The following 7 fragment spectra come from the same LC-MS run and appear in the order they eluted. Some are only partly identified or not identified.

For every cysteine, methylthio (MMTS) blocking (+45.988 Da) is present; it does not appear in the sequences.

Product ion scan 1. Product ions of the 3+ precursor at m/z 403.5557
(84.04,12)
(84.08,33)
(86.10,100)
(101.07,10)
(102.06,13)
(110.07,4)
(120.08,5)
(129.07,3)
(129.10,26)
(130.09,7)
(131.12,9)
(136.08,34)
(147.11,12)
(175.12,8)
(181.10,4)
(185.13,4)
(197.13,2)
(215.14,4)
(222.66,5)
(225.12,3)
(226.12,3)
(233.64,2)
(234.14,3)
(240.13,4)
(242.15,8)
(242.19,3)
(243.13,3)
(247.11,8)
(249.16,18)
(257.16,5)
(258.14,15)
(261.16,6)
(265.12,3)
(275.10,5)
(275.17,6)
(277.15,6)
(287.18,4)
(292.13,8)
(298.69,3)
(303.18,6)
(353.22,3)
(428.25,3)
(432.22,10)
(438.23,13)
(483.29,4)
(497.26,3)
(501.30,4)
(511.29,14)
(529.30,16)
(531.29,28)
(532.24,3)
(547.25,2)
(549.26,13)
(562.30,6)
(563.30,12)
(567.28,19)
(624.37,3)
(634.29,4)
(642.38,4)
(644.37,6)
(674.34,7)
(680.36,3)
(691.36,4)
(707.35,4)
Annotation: 86.10 L/I immonium | 136.08 Y immonium | 84.08 K-NH3 immonium | 129.10 y(1)-H2O | 567.28 y(4) | 529.30 b(5) | 258.14 y(2)-NH3 | 511.29 b(5)-H2O | 102.06 E immonium | 438.23 y(3) | 549.26 y(4)-H2O | 147.11 y(1) | 84.04 E-H2O immonium | 101.07 Q immonium | 292.13 internal-YQ | 130.09 y(1)-NH3 | 275.17 y(2) | 257.16 y(2)-H2O | 215.14 internal-TI | 642.38 b(6) | 501.30 a(5) | 225.12 internal-LE-H2O | 624.37 b(6)-H2O | 428.25 b(4) | 243.13 internal-LE | 242.19 b(2) | 680.36 y(5) | 353.22 b(3)-H2O | 197.13 internal-TI-H2O
Candidate peptides: {"KLEGTIEYQK": "near certain"}
Matched intensity: 65%
Organism: Saccharomyces cerevisiae
Looks chimeric with: YLVEAGR (2+, m/z 404.22): 175.12 y(1) | 277.15 b(2) | 303.18 y(3) | 432.22 y(4) | 531.29 y(5) | 644.37 y(6)

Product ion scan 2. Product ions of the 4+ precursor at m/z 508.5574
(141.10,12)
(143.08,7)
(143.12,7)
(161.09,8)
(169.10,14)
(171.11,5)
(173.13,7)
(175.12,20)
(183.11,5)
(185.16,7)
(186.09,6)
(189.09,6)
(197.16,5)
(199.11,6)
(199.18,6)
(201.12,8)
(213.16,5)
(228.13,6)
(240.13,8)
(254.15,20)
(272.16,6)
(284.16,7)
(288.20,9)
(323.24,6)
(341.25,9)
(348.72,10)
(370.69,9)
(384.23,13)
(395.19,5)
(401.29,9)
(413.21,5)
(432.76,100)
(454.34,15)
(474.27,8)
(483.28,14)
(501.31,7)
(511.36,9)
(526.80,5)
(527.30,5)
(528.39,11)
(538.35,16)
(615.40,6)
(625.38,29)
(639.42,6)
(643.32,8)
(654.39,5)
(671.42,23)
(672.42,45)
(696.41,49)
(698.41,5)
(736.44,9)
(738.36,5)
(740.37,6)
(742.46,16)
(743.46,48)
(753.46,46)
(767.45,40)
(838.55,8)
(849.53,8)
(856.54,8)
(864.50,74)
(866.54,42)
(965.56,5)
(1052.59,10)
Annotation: 432.76 y(8)(2+) | 864.50 y(8) | 696.41 y(6) | 753.46 b(8) | 866.54 b(9) | 767.45 y(7) | 625.38 y(5) | 175.12 y(1) | 538.35 y(4) | 454.34 b(4) | 169.10 internal-PA | 483.28 y(9)(2+) | 384.23 y(7)(2+) | 141.10 internal-PA-CO | 1052.59 y(10) | 341.25 b(3) | 288.20 y(2) | 736.44 b(8)-NH3 | 511.36 b(5) | 401.29 y(3) | 201.12 internal-LS | 240.13 internal-PAA | 161.09 internal-ST-CO | 474.27 y(9)-H2O(2+) | 838.55 a(9) | 849.53 b(9)-NH3 | 143.08 internal-AA | 173.13 internal-LS-CO | 143.12 internal-IG-CO | 185.16 internal-LV-CO | 228.13 internal-GGL | 189.09 internal-ST | 323.24 b(3)-H2O | 639.42 b(6) | 186.09 internal-GQ | 199.11 internal-TP | 213.16 internal-LV | 965.56 y(9) | 171.11 internal-IG | 527.30 y(10)(2+) M+1 | 183.11 internal-LS-H2O | 526.80 y(10)(2+)
Candidate peptides: {"KLVIGQGGLLSTPAASHIIR": "near certain"}
Matched intensity: 72%
Organism: Saccharomyces cerevisiae

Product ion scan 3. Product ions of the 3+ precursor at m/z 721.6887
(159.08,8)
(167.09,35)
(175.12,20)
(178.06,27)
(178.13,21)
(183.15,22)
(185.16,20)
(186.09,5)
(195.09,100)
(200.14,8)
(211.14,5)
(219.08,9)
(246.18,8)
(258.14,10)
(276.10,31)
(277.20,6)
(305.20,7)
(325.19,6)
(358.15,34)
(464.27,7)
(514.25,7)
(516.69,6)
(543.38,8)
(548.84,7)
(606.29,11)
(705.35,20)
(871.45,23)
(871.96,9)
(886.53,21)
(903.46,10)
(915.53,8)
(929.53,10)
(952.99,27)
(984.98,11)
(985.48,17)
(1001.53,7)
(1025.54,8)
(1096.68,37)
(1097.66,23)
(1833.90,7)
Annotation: 195.09 b(2) | 167.09 a(2) | 358.15 b(3) | 952.99 y(17)-CH4SO(2+) | 175.12 y(1) | 985.48 y(17)(2+) M+1 | 984.98 y(17)(2+) | 903.46 y(16)(2+) | 543.38 y(4)
Candidate peptides: {"GHYTEGAELVDSVM(ox)DVIRR": "toss-up"}

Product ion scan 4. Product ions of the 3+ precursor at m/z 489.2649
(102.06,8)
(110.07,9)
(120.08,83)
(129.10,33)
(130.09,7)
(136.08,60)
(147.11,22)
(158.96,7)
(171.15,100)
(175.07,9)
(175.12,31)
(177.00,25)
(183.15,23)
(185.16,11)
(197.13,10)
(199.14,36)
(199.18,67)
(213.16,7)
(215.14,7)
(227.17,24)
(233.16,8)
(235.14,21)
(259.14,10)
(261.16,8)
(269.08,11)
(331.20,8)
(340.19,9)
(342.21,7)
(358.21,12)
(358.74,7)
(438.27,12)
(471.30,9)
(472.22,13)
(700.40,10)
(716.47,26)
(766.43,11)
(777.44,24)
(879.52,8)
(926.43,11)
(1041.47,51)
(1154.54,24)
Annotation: 171.15 a(2) | 136.08 Y immonium | 1041.47 y(8) | 199.14 b(2) | 129.10 y(1)-H2O | 1154.54 y(9) | 777.44 y(6) | 147.11 y(1) | 438.27 y(3) | 926.43 y(7) | 340.19 internal-PLE | 102.06 E immonium | 130.09 y(1)-NH3
Candidate peptides: {"VVLLDCPLEYKK": "near certain"}
Matched intensity: 45%
Organism: Saccharomyces cerevisiae

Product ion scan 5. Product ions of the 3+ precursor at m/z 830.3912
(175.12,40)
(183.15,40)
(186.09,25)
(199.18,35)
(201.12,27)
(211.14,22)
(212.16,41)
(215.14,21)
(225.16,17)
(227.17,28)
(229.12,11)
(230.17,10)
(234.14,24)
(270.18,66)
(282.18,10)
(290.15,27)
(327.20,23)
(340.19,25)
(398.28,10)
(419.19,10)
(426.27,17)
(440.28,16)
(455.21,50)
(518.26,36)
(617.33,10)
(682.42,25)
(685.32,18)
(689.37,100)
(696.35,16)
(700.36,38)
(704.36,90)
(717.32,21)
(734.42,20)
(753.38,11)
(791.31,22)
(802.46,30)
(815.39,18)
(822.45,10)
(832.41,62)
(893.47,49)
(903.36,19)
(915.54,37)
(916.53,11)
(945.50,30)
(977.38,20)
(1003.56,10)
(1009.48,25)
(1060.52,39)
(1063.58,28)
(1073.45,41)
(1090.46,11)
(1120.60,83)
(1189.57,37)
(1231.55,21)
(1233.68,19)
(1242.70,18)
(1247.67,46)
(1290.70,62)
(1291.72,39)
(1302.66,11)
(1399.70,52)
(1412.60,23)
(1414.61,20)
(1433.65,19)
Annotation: 704.36 y(6) | 832.41 y(7) | 1399.70 y(12) | 455.21 internal-PLED | 175.12 y(1) | 1060.52 y(9) | 700.36 y(12)(2+) | 1189.57 y(10) | 518.26 y(4) | 945.50 y(8) | 290.15 y(2) | 340.19 internal-EIP | 791.31 b(8) | 977.38 b(10) | 815.39 y(7)-NH3 | 696.35 internal-PLEDLQ | 1090.46 b(11) | 1302.66 y(11) | 419.19 y(3) | 617.33 y(5)
Candidate peptides: {"SDSSNSNVGEIPLEDLQSVVEDR": "near certain"}
Matched intensity: 34%
Organism: Saccharomyces cerevisiae

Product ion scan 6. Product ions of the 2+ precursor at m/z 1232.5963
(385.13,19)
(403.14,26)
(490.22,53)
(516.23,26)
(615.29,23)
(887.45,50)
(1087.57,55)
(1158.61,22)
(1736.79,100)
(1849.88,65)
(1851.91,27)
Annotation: 1736.79 y(16) | 1849.88 y(17) | 1087.57 y(10) | 490.22 y(4) | 887.45 y(8) | 403.14 b(4) | 516.23 b(5) | 615.29 b(6) | 1158.61 y(11) | 385.13 b(4)-H2O
Candidate peptides: {"EASDIVLSDDNFASILNAVEEGR": "very likely"}
Matched intensity: 94%

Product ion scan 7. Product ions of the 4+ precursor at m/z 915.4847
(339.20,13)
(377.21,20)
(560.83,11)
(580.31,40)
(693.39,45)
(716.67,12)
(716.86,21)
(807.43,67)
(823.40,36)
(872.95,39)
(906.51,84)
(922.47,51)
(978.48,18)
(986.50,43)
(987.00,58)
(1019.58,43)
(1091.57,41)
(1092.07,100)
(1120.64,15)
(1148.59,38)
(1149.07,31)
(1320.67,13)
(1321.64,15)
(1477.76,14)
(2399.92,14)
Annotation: 1092.07 y(20)(2+) M+1 | 906.51 b(8) | 807.43 b(7) | 987.00 y(18)(2+) M+1 | 922.47 y(17)(2+) | 693.39 b(6) | 1019.58 b(9) | 986.50 y(18)(2+) | 1091.57 y(20)(2+) | 580.31 b(5) | 872.95 y(16)(2+) | 1148.59 y(21)(2+) | 823.40 y(15)(2+) | 377.21 y(3) | 1120.64 b(10) | 1477.76 b(13) | 1320.67 y(24)(2+) | 339.20 internal-PIQ | 560.83 b(10)(2+)
Candidate peptides: {"HTLDIINVLTDQNPIQVVVDAITNTGPREDTTR": "very likely"}
Matched intensity: 87%
Organism: Saccharomyces cerevisiae

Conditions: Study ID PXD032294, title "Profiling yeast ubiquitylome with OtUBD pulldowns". Origin (species): Saccharomyces cerevisiae. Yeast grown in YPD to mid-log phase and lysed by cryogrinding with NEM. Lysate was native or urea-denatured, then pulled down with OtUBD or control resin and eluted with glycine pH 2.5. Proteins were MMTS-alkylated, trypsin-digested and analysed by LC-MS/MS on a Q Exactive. Sample details: material: whole cell lysate, affinity pulldown eluate; medium: YPD; time: mid-exponential phase. Peptides were produced with trypsin as the protease. Recorded on Q Exactive.